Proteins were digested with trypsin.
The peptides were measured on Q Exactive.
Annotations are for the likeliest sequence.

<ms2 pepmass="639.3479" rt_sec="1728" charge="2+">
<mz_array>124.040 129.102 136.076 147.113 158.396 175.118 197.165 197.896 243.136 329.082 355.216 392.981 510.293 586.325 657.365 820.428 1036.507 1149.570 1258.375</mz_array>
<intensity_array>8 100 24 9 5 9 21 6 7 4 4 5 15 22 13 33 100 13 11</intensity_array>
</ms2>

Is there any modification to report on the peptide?
No reportable modification.

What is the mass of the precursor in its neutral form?
Applying (m/z − 1.00728) × 2 yields 1276.681 Da.

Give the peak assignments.
136.08 = imm Y, 175.12 = y1, 586.33 = y5, 657.37 = y6, 820.43 = y7, 1036.51 = y9, 1149.57 = y10

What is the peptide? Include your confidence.
KISEYAPVTNR
Probability: 0.99

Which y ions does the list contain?
y1, y5, y6, y7, y9 and y10.